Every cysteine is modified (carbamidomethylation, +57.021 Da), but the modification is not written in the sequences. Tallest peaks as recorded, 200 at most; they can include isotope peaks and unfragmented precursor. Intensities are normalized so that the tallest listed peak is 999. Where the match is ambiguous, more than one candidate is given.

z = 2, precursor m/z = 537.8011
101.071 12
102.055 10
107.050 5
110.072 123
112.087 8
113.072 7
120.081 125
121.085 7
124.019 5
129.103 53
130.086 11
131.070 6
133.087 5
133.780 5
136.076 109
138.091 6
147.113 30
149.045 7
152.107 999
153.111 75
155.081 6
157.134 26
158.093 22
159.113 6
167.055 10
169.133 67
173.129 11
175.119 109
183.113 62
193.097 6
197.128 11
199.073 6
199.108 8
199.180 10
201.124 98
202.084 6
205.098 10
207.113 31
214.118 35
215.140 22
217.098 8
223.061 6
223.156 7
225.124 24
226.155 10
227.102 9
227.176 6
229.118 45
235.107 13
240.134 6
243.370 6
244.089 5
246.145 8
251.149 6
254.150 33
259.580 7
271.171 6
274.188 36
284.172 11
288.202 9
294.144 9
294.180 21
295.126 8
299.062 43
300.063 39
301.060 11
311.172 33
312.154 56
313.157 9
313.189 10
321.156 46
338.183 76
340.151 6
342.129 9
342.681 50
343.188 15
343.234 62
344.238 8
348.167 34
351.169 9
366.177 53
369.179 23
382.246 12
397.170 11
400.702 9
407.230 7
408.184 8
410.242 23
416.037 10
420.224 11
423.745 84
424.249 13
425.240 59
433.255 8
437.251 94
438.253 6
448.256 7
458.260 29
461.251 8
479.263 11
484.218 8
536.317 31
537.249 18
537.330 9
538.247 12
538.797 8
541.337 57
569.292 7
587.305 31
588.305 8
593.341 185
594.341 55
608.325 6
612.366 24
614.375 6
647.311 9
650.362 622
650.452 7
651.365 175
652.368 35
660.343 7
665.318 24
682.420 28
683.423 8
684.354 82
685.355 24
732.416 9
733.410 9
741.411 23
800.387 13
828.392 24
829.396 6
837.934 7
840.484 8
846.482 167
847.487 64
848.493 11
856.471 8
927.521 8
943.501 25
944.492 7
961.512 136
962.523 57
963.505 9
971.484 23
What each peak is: 650.362: y6 | 593.341: y5 | 651.365: y6 M+1 | 846.482: y7 | 961.512: y8 | 136.076: imm. Y | 175.119: y1 | 201.124: a2 | 437.251: y3 | 423.745: y7++ | 338.183: y2 | 847.487: y7 M+1 | 425.240: b3 | 962.523: y8 M+1 | 312.154: int(DK(cr)) | 594.341: y5 M+1 | 321.156: y2-NH3 | 229.118: b2 | 214.118: int(GGV) | 652.368: y6 M+2 | 254.150: int(K(cr)G) | 311.172: int(K(cr)GG) | 943.501: y8-H2O | 410.242: int(K(cr)GGV) | 369.179: int(DK(cr)G) | 158.093: y1-NH3 | 424.249: y7++ M+1 | 420.224: y3-NH3 | 848.493: y7 M+2 | 226.155: int(K(cr)G-CO) | 313.189: int(GGVV) | 313.157: int(DK(cr)) M+1 | 112.087: imm. R-NH3 | 944.492: y8-NH3 | 407.230: b3-H2O | 438.253: y3 M+1
Proposed sequence: LDK(cr)GGVVYR (confidence 99%)
Modifications: crotonylation on K3 | Precursor error: +0.7 ppm | Matched intensity: 46% | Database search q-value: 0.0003 | From protein: Uncharacterized protein YncE (yncE, Q8X9X2) | Measured neutral mass: 1073.588 Da

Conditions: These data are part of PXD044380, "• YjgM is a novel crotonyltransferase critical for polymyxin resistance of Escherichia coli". The sample derives from Escherichia coli. Conditions of this sample: material: whole-cell protein; genotype: wild type; extract: crotonyl-lysine peptide enrichment. The protein sample was treated with trypsin for digestion. The spectra come from Q Exactive, and fragmentation was by HCD.